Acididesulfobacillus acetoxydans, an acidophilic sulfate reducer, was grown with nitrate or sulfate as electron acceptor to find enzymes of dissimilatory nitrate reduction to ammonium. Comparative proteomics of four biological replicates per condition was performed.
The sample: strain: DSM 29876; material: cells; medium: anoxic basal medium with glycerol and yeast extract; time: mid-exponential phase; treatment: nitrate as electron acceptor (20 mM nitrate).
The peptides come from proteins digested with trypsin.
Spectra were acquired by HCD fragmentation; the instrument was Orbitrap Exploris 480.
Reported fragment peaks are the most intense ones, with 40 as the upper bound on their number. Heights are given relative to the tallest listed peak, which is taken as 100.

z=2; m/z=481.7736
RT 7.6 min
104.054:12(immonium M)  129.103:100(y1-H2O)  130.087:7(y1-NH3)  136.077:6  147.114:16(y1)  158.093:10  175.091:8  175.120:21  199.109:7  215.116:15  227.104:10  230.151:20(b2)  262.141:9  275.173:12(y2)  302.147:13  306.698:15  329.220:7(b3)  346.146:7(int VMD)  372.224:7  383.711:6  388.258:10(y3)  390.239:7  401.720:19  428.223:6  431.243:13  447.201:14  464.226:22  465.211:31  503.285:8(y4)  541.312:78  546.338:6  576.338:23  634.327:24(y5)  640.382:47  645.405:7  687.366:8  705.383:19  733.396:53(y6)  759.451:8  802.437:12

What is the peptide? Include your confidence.
TKVMDIQK - secure
Probable co-eluting peptide: IVRGDVPESVKDK [z=3] - 262.141 [y2], 390.239 [y3], 541.312 [b5], 576.338 [y5], 640.382 [b6], 705.383 [y6], 802.437 [y7]